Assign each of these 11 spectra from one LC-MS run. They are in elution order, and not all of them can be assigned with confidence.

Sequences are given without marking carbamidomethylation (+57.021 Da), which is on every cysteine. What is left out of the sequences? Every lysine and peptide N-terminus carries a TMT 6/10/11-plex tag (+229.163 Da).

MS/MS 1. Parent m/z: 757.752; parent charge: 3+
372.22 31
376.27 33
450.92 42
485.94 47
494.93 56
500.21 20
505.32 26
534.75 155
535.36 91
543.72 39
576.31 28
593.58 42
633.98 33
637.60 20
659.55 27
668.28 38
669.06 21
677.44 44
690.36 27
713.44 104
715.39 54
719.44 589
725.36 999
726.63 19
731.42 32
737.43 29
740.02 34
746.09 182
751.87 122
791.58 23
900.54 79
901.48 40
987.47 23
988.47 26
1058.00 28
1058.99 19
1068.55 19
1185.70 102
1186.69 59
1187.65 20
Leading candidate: KSS[+79.9663]TGSPTSPLNAEK
Estimated confidence: 0.50
Other possibilities: KS[+79.9663]STGSPTSPLNAEK (0.35); KSSTGS[+79.9663]PTSPLNAEK (0.05); KSST[+79.9663]GSPTSPLNAEK (0.05)
Assigned peaks, assuming the first:
725.36 → precursor-H3PO4+++
534.75 → b6-H2O++
751.87 → precursor-H2O+++
1185.70 → y9+
900.54 → y6+
677.44 → b9-H2O++
450.92 → y6++
376.27 → y1+
372.22 → b3-H3PO4++
576.31 → y3+
690.36 → y4+
505.32 → y2+
988.47 → b6-H3PO4+
791.58 → b11++
987.47 → y7+
637.60 → b9-H3PO4++

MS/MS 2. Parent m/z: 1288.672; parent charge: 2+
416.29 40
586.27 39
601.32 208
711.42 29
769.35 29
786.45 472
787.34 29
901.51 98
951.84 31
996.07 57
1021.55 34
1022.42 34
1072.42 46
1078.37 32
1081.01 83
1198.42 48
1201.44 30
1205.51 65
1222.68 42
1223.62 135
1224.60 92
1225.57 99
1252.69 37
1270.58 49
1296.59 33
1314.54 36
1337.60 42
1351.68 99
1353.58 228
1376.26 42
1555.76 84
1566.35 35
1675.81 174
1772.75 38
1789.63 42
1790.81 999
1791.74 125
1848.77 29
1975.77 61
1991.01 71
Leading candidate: GEP[+15.9949]GPP[+15.9949]GPAGFAGPPGADGQPGAK
Estimated confidence: 0.35
Assigned peaks:
1790.81 → b18+
786.45 → y6+
1353.58 → b13+
601.32 → y4+
1675.81 → b17+
1223.62 → y11+
1791.74 → b18+ isotope
1225.57 → b11+
1351.68 → y13+
901.51 → y7+
1224.60 → y11+ isotope
1555.76 → y15+
1081.01 → y22++
1991.01 → y20+
1205.51 → y11-H2O+
1975.77 → b20+
996.07 → y20++
416.29 → b2+
586.27 → b4+
1772.75 → b18-H2O+
1021.55 → b9+
1296.59 → b12+
1078.37 → b10+
787.34 → y6+ isotope
711.42 → y5-H2O+

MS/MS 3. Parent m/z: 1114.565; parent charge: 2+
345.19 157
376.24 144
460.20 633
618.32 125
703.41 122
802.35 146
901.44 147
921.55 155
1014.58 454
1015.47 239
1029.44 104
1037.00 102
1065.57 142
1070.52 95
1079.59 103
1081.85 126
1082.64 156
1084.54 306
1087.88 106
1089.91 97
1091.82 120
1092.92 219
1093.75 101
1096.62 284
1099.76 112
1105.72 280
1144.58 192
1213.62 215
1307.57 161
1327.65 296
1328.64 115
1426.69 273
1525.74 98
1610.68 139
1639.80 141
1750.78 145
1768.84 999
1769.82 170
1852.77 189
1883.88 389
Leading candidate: DN[+0.9840]ENVVNEYSSELEK
Estimated confidence: 0.85
Other possibilities: DNEN[+0.9840]VVNEYSSELEK (0.15)
Assigned peaks, assuming the first:
1768.84 → y13+
460.20 → b2+
1883.88 → y14+
1084.54 → y7+
1327.65 → y9+
1105.72 → precursor-H2O++
1426.69 → y10+
1213.62 → y8+
1144.58 → b8+
1852.77 → b14+
1769.82 → y13+ isotope
1307.57 → b9+
345.19 → b1+
921.55 → y6+
901.44 → b6+
802.35 → b5+
1750.78 → y13-H2O+
376.24 → y1+
1639.80 → y12+
1610.68 → b12+
618.32 → y3+
703.41 → b4+
1328.64 → y9+ isotope
1525.74 → y11+

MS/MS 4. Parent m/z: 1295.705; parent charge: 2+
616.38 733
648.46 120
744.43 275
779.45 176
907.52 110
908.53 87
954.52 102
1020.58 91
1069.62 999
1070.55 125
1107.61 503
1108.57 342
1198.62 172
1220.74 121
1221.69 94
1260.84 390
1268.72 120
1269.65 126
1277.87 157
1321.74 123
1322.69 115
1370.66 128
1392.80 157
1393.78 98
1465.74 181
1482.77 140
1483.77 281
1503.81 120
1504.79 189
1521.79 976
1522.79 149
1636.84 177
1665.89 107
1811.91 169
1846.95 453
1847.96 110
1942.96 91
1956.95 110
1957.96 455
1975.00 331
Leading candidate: LGTDQPLDQ[+0.9840]ATISLQMGTNK
Estimated confidence: 0.99
Assigned peaks:
1069.62 → b8+
1521.79 → y12+
616.38 → b4+
1107.61 → y8+
1846.95 → y15+
1108.57 → y8+ isotope
1975.00 → y16+
1483.77 → b12+
744.43 → b5+
1504.79 → y12-NH3+
1465.74 → b12-H2O+
1636.84 → y13+
779.45 → y5+
1198.62 → b9+
1811.91 → b15+
1392.80 → y11+
1522.79 → y12+ isotope
1370.66 → b11+
1269.65 → b10+
1070.55 → b8+ isotope
1321.74 → y10+
1220.74 → y9+
648.46 → y4+
1503.81 → y12-H2O+
1322.69 → y10+ isotope
907.52 → y6+
1956.95 → y16-H2O+
1847.96 → y15+ isotope
1665.89 → b14-H2O+
954.52 → b7+
1393.78 → y11+ isotope
1221.69 → y9+ isotope
1020.58 → y7+
1942.96 → b16+

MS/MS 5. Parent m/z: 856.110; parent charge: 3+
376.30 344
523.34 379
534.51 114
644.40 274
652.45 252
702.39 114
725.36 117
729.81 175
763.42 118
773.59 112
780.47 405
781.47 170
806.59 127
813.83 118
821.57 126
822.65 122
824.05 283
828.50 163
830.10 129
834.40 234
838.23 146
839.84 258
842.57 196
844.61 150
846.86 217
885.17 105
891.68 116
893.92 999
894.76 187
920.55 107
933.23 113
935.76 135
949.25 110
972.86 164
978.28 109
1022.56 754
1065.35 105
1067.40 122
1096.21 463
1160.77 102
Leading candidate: ATSNVFAM[+15.9949]FDQ[+0.9840]SQIQEFK
Estimated confidence: 0.80
Assigned peaks:
893.92 → b14++
1022.56 → b16++
1096.21 → b17++
780.47 → y4+
523.34 → y2+
376.30 → y1+
824.05 → y11++
652.45 → y3+
729.81 → b11++
781.47 → y4+ isotope
828.50 → b13-H2O++
763.42 → y4-NH3+
702.39 → b5+
933.23 → y13++
773.59 → b12++
920.55 → b7+
885.17 → b14-H2O++

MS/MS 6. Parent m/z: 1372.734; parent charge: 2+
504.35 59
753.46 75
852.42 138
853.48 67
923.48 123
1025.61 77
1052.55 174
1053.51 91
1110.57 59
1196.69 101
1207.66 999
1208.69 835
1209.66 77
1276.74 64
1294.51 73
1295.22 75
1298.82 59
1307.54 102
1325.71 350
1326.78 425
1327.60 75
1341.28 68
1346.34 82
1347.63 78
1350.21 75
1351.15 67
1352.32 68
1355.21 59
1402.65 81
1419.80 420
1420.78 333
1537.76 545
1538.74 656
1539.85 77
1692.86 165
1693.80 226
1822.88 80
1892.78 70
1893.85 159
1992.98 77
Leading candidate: AQPVQVAEGSEPDGFWE[+14.0157]ALGGK
Estimated confidence: 0.30
Assigned peaks:
1207.66 → y9+
1208.69 → y9+ isotope
1537.76 → b13+
1419.80 → y11+
1325.71 → b11+
1420.78 → y11+ isotope
1052.55 → b8+
1692.86 → y14+
852.42 → b6+
923.48 → b7+
1307.54 → b11-H2O+
1196.69 → b10+
1053.51 → b8+ isotope
1402.65 → y11-NH3+
753.46 → b5+
1892.78 → y16+
853.48 → b6+ isotope

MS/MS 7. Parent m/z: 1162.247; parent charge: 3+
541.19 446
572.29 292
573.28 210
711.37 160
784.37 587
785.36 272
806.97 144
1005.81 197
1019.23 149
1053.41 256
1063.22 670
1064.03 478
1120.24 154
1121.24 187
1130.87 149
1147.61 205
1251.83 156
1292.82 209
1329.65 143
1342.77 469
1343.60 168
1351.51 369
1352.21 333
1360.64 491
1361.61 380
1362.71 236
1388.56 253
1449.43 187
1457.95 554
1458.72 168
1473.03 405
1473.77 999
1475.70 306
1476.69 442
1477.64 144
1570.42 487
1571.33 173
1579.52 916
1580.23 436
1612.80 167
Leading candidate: VPDGLPSALEQLYMEHN[+0.9840]NVYTVPDSYFR
Estimated confidence: 0.80
Other possibilities: VPDGLPSALEQLYMEHNN[+0.9840]VYTVPDSYFR (0.05)
Assigned peaks, assuming the first:
1063.22 → b17++
784.37 → y6+
1360.64 → y11+
541.19 → b3+
1473.03 → y25++
1361.61 → y11+ isotope
1351.51 → b22++
1475.70 → y12+
572.29 → y4+
785.36 → y6+ isotope
1292.82 → b21-H2O++
1147.61 → y9+
1005.81 → b16++
1612.80 → y13+ or b13+
711.37 → b5+
1120.24 → b18++
806.97 → y13++ or b13++

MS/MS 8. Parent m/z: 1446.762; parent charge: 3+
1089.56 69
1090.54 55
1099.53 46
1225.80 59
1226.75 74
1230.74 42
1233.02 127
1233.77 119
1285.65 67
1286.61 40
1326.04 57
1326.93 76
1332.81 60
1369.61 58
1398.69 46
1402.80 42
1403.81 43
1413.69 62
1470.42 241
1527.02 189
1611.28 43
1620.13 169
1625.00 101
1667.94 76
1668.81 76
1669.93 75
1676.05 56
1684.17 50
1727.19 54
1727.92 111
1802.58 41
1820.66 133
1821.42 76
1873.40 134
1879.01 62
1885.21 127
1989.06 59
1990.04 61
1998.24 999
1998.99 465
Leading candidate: LPEEWSQWLGGSSWP[+15.9949]GYVRPLPPAAIESPAVAAPAYSR
Estimated confidence: 0.30
Assigned peaks:
1998.24 → y37++
1527.02 → y30++
1620.13 → y31++
1873.40 → b33++
1820.66 → y34++
1885.21 → y35++
1727.92 → y33++
1667.94 → y17+
1089.56 → y11+
1285.65 → b8+
1413.69 → y27++
1332.81 → y37+++
1090.54 → y11+ isotope
1398.69 → b9+
1099.53 → b7+
1403.81 → y14+ isotope
1402.80 → y14+
1802.58 → b31++
1286.61 → b8+ isotope

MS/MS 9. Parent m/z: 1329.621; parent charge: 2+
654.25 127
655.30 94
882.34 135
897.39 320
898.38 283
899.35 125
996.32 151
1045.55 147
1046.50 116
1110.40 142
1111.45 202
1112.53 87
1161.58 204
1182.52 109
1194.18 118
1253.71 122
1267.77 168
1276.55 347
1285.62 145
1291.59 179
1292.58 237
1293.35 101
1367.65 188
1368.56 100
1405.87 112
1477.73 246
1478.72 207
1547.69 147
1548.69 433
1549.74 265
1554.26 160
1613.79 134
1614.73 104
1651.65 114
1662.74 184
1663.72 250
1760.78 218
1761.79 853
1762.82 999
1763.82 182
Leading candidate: VYINYYDMNAAN[+0.9840]VGWNN[+0.9840]STFA
Estimated confidence: 0.30
Other possibilities: VYINYYDMNAAN[+0.9840]VGWN[+0.9840]NSTFA (0.25); VYINYYDMNAANVGWN[+0.9840]N[+0.9840]STFA (0.10)
Assigned peaks, assuming the first:
1762.82 → b13+ isotope
1761.79 → b13+
897.39 → y8+
1111.45 → y10+
1367.65 → y13+
1662.74 → b12+
1291.59 → b8+
996.32 → y9+
1547.69 → b11+
1045.55 → b6+
882.34 → b5+
654.25 → y6+
1046.50 → b6+ isotope
1182.52 → y11+
1368.56 → y13+ isotope
1112.53 → y10+ isotope

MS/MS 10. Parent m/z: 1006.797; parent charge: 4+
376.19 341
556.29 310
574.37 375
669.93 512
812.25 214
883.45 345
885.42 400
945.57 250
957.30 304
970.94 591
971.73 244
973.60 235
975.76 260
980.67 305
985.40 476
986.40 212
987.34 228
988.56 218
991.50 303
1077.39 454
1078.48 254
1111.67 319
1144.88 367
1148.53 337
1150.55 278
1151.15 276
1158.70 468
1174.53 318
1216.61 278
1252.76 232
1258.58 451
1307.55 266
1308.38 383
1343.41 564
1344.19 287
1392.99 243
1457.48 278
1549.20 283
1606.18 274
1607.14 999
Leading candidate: LEIGQDLIQVAVAQYADTVRPEFYFN[+0.9840]THPTK picked at isotope +1
Estimated confidence: 0.85
Other possibilities: LEIGQDLIQVAVAQ[+0.9840]YADTVRPEFYFNTHPTK picked at isotope +1 (0.05)
Assigned peaks, assuming the first:
1343.41 → y21++
1158.70 → y17++
1077.39 → y16++
1258.58 → y19++
885.42 → b6+
574.37 → y3+
376.19 → y1+
1111.67 → b8+
1549.20 → b25++
1150.55 → b28+++ or y17-NH3++
1216.61 → b30+++
1606.18 → b26++
1307.55 → y20++
1392.99 → y22++
812.25 → y5+

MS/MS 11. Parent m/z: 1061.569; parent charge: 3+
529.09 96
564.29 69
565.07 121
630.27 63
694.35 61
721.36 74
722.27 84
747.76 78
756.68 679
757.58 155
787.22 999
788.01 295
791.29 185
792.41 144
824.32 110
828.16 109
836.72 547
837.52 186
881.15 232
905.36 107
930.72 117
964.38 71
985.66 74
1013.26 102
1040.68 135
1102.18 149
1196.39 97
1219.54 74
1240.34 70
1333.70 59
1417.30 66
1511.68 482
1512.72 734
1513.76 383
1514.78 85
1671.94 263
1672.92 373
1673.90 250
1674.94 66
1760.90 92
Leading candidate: EAIETIVAAMSNLVPPVELANPEN[+0.9840]QFR
Estimated confidence: 0.35
Other possibilities: EAIETIVAAMSNLVPPVELANPENQ[+0.9840]FR (0.20)
Assigned peaks, assuming the first:
787.22 → b13++
756.68 → y13++
836.72 → b14++
1511.68 → y13+
1671.94 → b14+
791.29 → y6+
565.07 → y4+
905.36 → y7+
1196.39 → b21++ or y22-H2O++
985.66 → b7+
564.29 → b9++
694.35 → y5+

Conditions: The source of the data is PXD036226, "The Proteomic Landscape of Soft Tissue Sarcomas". The sample was taken from Homo sapiens. FFPE deparaffinisation, heat lysis, FASP trypsin digestion, TMT 11-plex labelling with pooled reference (131C), high-pH reversed-phase fractionation into 10 fractions, nanoLC on C18 50 cm, Orbitrap Fusion Lumos SPS-MS3. Sample details: material: formalin-fixed paraffin-embedded tumour tissue; clinical group: soft tissue sarcoma; mixed: 10 sarcoma patient samples plus pooled reference; fraction: high-pH fraction 04. Digest: trypsin. How were the spectra acquired? On Orbitrap Fusion Lumos, using CID. Expect fragment mass errors of up to 0.5 m/z.